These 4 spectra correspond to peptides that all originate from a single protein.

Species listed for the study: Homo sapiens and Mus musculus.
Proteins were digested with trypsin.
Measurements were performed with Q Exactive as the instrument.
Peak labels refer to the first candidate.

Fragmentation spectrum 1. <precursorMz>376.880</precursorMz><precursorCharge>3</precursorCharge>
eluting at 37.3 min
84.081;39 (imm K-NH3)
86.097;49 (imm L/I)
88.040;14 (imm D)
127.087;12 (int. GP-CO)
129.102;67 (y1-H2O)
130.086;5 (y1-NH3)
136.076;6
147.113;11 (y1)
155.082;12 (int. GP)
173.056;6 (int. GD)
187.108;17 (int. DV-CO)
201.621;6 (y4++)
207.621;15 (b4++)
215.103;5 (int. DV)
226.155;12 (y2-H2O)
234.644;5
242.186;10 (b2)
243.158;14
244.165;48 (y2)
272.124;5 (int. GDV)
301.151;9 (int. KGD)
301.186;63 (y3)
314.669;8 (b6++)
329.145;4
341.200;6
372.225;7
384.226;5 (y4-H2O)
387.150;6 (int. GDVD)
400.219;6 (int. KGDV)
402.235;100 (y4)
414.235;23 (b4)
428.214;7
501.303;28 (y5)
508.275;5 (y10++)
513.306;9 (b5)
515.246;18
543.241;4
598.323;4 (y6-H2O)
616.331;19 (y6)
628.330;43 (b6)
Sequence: IKGDVDVTGPK, probability 90%; or IKGDVDVSAPK, probability 10%
More than one sequence is compatible with the scan.

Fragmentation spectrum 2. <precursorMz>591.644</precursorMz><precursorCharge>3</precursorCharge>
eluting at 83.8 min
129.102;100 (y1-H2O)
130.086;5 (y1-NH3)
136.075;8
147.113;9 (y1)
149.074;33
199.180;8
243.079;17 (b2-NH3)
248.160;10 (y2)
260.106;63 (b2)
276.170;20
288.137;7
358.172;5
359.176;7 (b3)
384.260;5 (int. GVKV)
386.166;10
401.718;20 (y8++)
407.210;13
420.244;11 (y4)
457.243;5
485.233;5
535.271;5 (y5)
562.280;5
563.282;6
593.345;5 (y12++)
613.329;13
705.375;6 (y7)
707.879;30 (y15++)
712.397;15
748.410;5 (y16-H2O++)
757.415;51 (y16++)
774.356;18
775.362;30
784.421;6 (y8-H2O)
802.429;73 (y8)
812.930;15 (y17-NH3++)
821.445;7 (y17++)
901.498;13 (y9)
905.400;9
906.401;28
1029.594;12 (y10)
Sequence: MQVGGDGVKVPGIDATTK, probability 99%

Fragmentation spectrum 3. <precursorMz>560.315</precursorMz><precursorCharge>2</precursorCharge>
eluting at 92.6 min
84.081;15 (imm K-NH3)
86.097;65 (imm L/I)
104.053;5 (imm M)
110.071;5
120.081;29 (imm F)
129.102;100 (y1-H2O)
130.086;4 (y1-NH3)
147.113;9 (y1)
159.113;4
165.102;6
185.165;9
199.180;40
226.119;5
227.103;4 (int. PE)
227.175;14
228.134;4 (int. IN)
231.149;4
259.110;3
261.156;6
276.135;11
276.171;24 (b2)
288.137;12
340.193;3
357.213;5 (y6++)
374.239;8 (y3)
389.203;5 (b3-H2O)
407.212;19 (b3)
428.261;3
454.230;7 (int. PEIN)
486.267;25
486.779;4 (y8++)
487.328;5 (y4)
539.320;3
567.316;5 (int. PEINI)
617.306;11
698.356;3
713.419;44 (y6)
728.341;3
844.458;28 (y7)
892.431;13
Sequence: FKMPEINIK, probability 99%

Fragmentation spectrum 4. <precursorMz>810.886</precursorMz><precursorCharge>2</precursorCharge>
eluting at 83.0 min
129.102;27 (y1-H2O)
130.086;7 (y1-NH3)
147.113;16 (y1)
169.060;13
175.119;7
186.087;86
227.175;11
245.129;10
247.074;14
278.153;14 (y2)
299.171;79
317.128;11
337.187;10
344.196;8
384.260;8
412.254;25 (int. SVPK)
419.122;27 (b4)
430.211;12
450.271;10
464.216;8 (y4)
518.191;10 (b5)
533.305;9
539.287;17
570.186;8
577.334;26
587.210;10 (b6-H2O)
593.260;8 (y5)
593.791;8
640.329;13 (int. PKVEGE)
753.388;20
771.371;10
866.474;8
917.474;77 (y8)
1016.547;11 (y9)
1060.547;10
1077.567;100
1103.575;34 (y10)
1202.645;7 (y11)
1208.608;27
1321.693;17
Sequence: GDMDVSVPKVEGEMK, probability 99%

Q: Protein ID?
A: Neuroblast differentiation-associated protein AHNAK (AHNAK, Q09666, Homo sapiens).